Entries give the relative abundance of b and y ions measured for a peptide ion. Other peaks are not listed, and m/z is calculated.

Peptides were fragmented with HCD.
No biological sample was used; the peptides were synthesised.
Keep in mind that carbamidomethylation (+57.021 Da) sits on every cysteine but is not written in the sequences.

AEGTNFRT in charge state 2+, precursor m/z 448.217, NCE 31
120.066 <2> [y1]
201.087 <22> [b2]
258.108 <2> [b3]
276.167 <6> [y2]
423.235 <11> [y3]
537.278 <16> [y4]
638.326 <8> [y5]
695.347 <100> [y6]
824.390 <7> [y7]

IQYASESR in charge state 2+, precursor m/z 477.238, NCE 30
175.119 <4> [y1]
242.150 <26> [b2]
262.151 <7> [y2]
391.194 <2> [y3]
405.213 <3> [b3]
478.226 <11> [y4]
549.263 <24> [y5]
712.326 <100> [y6]
840.385 <11> [y7]

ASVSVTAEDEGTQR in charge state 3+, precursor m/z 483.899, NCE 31
159.076 <85> [b2]
175.119 <98> [y1]
258.145 <12> [b3]
303.178 <22> [y2]
345.177 <24> [b4]
404.225 <12> [y3]
444.245 <41> [b5]
461.247 <100> [y4]
545.293 <10> [b6]
590.289 <61> [y5]
705.316 <85> [y6]
834.359 <49> [y7]
905.396 <34> [y8]
989.442 <51> [b10]
1006.444 <32> [y9]
1192.544 <7> [y11]